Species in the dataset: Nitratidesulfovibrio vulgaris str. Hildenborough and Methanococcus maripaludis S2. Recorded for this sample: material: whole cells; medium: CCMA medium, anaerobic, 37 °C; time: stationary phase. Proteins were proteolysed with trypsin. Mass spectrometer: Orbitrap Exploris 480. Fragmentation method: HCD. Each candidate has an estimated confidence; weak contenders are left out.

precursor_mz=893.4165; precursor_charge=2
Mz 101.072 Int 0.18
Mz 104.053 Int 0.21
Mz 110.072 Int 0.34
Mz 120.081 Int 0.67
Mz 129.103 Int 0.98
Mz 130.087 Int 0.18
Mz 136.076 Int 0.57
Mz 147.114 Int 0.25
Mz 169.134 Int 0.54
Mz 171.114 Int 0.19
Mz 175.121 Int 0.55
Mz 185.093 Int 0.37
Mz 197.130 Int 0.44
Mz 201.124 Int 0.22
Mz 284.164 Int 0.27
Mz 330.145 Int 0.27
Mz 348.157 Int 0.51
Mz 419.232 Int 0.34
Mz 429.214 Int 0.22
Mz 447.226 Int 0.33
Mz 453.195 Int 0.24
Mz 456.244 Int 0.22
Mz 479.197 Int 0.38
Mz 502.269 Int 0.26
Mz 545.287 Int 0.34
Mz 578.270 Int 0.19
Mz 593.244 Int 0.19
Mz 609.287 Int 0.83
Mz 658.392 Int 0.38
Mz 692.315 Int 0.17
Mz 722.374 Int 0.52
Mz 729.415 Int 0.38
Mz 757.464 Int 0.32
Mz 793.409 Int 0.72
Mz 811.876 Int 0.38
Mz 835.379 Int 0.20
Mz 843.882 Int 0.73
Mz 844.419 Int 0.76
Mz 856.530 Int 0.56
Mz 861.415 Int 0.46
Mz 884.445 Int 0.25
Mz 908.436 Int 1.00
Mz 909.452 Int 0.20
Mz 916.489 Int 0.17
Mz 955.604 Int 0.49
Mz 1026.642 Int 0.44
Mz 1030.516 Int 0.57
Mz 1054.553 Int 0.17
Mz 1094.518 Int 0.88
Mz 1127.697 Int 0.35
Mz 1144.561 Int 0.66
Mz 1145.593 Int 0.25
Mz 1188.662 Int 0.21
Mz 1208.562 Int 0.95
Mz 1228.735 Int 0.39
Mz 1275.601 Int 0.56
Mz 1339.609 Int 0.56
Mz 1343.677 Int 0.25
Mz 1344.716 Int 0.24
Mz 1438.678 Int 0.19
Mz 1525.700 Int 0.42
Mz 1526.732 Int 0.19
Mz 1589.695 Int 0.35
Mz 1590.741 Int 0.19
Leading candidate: VPSYMNWDALGVMM(ox)R [55%] / VPSYMNWDALGVM(ox)MR [45%]
The doubt is over which residue is modified.
Source protein: Carbon monoxide-induced hydrogenase CooH, putative (DVU_2291, Q729Q8)
Location: 329-343
Taxon: Nitratidesulfovibrio vulgaris
Assignments under the best match: y8 (908.436), y10 (1208.562), y9 (1094.518), y5 (609.287), y14^2 (843.882), y7 (793.409), y10-CH4SO (1144.561), imm(Y) (136.076), y11-CH4SO (1275.601), y11 (1339.609), y1 (175.121), a2 (169.134), y6 (722.374), internal-PSY (348.157), parent-CH4SO^2 (861.415), b2 (197.130), y13-CH4SO (1525.700), y7-CH4SO (729.415), y14-CH4SO^2 (811.876), internal-PSYM (479.197), y13 (1589.695), a4 (419.232), y5-CH4SO (545.287), b4 (447.226), b3 (284.164), internal-PSY-H2O (330.145), y3 (453.195), b4-H2O (429.214), imm(M) (104.053), internal-PSYMN (593.244), b5 (578.270), y12-CH4SO (1438.678), b6 (692.315)
Apparently also in the isolation window: EVGDGTTTAVVVAGELLR [z=2] - y6 (658.392), y7 (757.464), y8 (856.530), y9 (955.604), y10 (1026.642), b11 (1030.516), y12 (1228.735)